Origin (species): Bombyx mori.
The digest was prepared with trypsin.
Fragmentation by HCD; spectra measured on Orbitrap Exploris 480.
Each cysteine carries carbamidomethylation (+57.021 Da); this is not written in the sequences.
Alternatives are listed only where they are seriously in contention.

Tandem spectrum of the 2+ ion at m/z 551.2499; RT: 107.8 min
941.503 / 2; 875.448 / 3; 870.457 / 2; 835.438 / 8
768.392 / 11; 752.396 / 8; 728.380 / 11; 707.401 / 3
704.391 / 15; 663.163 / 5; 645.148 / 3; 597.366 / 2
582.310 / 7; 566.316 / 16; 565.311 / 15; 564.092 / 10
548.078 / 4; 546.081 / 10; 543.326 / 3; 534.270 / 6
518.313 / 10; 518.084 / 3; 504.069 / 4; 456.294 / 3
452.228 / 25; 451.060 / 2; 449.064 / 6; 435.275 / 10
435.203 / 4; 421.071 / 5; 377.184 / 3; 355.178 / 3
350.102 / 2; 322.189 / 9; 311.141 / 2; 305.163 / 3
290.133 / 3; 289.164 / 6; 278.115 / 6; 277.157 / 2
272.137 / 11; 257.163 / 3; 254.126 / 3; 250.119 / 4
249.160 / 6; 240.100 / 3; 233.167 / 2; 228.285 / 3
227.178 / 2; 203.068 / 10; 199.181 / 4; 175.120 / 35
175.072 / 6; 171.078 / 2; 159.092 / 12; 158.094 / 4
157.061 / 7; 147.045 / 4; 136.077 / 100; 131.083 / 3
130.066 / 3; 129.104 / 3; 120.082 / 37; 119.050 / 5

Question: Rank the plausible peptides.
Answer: SDM[Oxidation]WMIFR, 95%

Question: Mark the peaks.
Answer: y1 at 175.120 | y2 at 322.189 | y3 at 435.275 | y4 at 566.316 | y5 at 752.396 | b2 at 203.068 | b3 at 350.102 | y1-NH3 at 158.094 | y2-NH3 at 305.163 | y6-CH4SO at 835.438 | a2 at 175.072 | F immonium at 120.082 | W immonium at 159.092

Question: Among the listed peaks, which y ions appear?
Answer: y1, y2, y3, y4 and y5.